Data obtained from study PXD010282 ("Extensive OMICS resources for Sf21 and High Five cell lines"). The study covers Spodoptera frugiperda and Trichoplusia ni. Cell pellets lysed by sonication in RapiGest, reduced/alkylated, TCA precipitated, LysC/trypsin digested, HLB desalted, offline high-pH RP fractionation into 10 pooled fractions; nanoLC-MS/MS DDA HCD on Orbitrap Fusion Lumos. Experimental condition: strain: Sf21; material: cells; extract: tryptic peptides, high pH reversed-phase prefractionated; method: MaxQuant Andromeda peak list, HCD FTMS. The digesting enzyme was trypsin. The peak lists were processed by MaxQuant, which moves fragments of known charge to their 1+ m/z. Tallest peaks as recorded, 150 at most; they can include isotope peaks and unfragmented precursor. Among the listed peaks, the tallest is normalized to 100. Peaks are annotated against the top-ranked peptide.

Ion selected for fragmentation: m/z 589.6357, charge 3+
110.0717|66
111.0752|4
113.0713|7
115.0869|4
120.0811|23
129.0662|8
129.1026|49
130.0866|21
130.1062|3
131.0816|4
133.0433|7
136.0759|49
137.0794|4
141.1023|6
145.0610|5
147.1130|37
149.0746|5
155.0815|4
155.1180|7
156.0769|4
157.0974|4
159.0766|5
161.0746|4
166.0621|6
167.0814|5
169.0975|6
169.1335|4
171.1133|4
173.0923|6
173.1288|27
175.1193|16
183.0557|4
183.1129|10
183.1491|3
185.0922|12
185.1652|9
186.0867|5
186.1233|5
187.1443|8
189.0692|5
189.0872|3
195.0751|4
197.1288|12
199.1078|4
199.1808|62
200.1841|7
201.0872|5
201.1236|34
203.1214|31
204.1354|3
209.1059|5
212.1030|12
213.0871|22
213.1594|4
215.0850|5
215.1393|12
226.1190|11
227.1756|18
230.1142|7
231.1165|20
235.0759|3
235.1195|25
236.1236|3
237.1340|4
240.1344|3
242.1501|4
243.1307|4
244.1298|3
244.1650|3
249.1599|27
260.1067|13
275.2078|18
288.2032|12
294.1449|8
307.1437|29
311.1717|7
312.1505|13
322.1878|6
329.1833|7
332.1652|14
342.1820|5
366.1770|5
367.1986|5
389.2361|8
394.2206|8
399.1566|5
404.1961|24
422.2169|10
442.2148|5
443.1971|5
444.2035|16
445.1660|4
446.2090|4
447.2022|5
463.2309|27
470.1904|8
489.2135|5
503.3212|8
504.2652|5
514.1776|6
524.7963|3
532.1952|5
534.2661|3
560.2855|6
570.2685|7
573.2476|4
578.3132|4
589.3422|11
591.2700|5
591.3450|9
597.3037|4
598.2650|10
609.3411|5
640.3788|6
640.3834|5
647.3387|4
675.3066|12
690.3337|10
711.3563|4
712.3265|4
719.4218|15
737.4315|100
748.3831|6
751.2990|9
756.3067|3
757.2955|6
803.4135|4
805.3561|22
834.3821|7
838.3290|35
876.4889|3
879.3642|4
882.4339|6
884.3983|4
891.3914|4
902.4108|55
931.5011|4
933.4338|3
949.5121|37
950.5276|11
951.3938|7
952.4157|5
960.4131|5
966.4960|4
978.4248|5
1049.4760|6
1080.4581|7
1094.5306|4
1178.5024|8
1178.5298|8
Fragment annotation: y1 +K at 147.1130; y2 +K at 275.2078; y4 +LD at 503.3212; y5 +H at 640.3788; y6 +P at 737.4315; y8 +PD at 949.5121; y9(2+) +V at 524.7963; b2 +AG at 129.0662; b3 +M at 260.1067; b5 +QT at 489.2135; y1-H2O at 129.1026; y1-NH3 at 130.0866; y6-H2O at 719.4218; y8-H2O at 931.5011; b6-H2O at 570.2685; internal QTV-H2O at 311.1717; internal QTV at 329.1833; internal TVM at 332.1652; internal HLD at 366.1770; internal MVPD at 443.1971; internal PDPH at 447.2022; internal DPHL at 463.2309; internal PDPHL at 560.2855; internal PDPHLD at 675.3066; H immonium at 110.0717; H immonium iso1 at 111.0752; y1-H2O iso1 at 130.1062
Putative IDs:
* AGMQTVMVPDPHLDKK - 99%
Monoisotopic mass: 1765.8855 Da
Mass error: -0.1 ppm
Intensity explained: 30%
Cleavages seen: 10 of 15
Taxon: Spodoptera frugiperda
Stretches of unproven order: A1-G2, Q4-T5, V6-M7, P9-D10, L13-D14